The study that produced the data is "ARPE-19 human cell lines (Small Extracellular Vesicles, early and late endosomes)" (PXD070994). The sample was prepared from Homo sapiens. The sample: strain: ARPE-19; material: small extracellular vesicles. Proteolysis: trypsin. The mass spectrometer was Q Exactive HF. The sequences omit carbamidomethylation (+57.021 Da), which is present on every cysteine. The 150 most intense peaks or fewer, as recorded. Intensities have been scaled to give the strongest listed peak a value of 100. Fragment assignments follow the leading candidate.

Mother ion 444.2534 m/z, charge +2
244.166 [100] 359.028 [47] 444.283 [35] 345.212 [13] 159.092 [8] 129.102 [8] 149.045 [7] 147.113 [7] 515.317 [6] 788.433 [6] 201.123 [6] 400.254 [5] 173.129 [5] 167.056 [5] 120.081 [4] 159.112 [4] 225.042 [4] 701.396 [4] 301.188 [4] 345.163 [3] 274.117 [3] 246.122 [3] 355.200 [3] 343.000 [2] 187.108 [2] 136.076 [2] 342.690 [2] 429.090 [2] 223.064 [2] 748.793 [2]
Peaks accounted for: [(244.17, "y(2)"), (345.21, "y(3)"), (159.09, "immonium W"), (129.10, "y(1)-18"), (147.11, "y(1)"), (515.32, "y(5)"), (788.43, "y(7)"), (201.12, "internal VT"), (173.13, "internal VT-28"), (159.11, "a(2)"), (701.40, "y(6)"), (274.12, "internal SW"), (246.12, "internal SW-28"), (187.11, "b(2)"), (342.69, "y(6)-17(2+)")]
Plausible peptides:
1) VSWAVTPK (very strong, 99%)
Mods: none | Theoretical neutral mass: 886.4913 Da | Share of listed intensity explained: 58% | Measured neutral mass: 886.492 Da